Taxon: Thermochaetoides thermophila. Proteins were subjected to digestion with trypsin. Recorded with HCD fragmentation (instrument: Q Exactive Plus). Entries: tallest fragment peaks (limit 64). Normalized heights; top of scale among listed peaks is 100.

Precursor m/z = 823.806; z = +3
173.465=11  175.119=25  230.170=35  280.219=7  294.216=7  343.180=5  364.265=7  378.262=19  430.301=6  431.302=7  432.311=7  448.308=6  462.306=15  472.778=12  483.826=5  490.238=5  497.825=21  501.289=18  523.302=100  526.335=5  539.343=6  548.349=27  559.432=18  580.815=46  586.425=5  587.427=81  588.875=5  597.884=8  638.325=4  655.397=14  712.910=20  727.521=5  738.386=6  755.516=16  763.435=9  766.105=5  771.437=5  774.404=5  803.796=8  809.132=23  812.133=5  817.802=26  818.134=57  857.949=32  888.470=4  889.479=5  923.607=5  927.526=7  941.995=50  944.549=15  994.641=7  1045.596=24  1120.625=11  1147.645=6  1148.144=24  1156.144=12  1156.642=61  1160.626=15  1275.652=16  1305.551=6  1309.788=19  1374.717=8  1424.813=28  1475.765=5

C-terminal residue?
Arginine, written R.

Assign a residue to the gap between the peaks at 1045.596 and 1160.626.
The interval measures 115.030 and matches aspartate (D), residue mass 115.027.

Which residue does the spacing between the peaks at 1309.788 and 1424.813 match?
Delta = 115.025; match: aspartate (D) (residue mass 115.027).

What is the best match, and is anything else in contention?
#1 (tmt)-K(tmt)PAPAATVDDTPK(tmt)WER - 99%

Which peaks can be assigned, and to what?
* 175.119 = y1
* 230.170 = cleaved tag
* 294.216 = b1^2
* 378.262 = b3^2
* 462.306 = b5^2
* 472.778 = y5^2
* 490.238 = y3
* 497.825 = b6^2
* 523.302 = y6^2
* 539.343 = b7-H2O^2
* 548.349 = b7^2
* 559.432 = a1
* 580.815 = y7^2
* 587.427 = b1
* 588.875 = b8-H2O^2
* 597.884 = b8^2
* 638.325 = y8^2
* 655.397 = b9^2
* 712.910 = b10^2
* 727.521 = a3
* 738.386 = y10^2
* 755.516 = b3
* 763.435 = b11^2
* 817.802 = precursor-H2O^3
* 818.134 = precursor-NH3^3
* 857.949 = y13^2
* 923.607 = b5
* 927.526 = y5-NH3
* 941.995 = y15^2
* 944.549 = y5
* 994.641 = b6
* 1045.596 = y6
* 1148.144 = b15^2
* 1160.626 = y7
* 1275.652 = y8
* 1309.788 = b9
* 1374.717 = y9
* 1424.813 = b10
* 1475.765 = y10

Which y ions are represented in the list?
y1, y3, y5, y6, y7, y8, y9, y10, y13 and y15.

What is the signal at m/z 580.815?
That peak, m/z 580.815, is y7^2: the last 7 residues (DTPKWER), charge 2+.

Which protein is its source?
Major facilitator superfamily (MFS) profile domain-containing protein (CTHT_0057310, G0SCI1, Chaetomium thermophilum), residues 7 to 22.

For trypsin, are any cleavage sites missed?
Yes: after K13 (1 in all).